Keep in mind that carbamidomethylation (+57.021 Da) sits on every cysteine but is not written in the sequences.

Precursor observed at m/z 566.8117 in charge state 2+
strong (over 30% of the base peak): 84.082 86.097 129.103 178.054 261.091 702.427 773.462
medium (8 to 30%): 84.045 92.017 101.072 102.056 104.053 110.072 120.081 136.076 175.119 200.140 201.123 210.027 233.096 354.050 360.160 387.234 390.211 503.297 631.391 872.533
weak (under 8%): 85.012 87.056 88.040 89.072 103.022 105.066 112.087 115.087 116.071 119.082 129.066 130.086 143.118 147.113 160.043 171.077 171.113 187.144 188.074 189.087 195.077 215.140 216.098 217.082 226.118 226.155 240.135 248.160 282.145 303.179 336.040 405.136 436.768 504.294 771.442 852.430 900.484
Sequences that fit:
1. MEVAAKLSGAR - 99%
Modifications: none
Chemical formula: C47H85N15O15S
Calculated mass: 1131.6070 Da
Precursor error: +1.6 ppm
Share of listed intensity explained: 61%
Observed mass: 1131.609 Da
Residues whose order the peaks leave open: M1-E2, G9-A10
Assignments: 84.05 immonium E-H2O, 84.08 immonium K-NH3, 86.10 immonium L/I, 101.07 GA-CO internal, 102.06 immonium E, 104.05 immonium M, 112.09 immonium R-NH3, 129.07 GA internal, 143.12 VA-CO internal, 171.11 VA internal, 175.12 y1, 200.14 AK internal, 201.12 LS internal, 216.10 SGA internal, 233.10 a2, 261.09 b2, 303.18 y3, 360.16 b3, 387.23 y8++, 390.21 y4, 436.77 y9++, 503.30 y5, 631.39 y6, 702.43 y7, 773.46 y8, 872.53 y9

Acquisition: Digest: trypsin. Run on Q Exactive HF, fragmented with HCD.